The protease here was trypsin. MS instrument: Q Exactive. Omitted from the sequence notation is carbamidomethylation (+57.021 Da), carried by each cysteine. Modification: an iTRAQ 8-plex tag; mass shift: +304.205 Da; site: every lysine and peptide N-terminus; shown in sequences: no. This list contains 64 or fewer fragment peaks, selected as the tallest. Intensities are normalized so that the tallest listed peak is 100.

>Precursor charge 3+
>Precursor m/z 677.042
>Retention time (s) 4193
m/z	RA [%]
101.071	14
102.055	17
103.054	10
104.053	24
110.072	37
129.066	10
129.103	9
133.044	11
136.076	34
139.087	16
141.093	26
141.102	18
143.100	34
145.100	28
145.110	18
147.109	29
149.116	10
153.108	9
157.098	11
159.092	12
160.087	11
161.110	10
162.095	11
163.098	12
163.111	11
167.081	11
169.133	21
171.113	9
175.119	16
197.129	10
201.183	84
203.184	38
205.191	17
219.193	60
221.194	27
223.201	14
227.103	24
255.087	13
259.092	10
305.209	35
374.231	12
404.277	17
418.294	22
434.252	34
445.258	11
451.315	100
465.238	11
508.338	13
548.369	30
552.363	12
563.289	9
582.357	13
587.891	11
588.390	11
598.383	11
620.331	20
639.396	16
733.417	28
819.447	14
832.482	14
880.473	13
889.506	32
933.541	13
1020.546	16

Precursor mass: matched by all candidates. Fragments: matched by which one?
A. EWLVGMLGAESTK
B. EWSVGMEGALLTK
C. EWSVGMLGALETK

Candidate A. Matching b and y ions: 9 for A, 4 for B and 4 for C.

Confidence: confident, 99%
Fragment annotation: y1 at 451.315, whole tag at 305.209, b1 at 434.252, b5 at 889.506, b3 at 733.417, imm. M at 104.053, b2 at 620.331, imm. E at 102.055, y3 at 639.396, b6 at 1020.546, b4 at 832.482, y2 at 552.363, imm. W at 159.092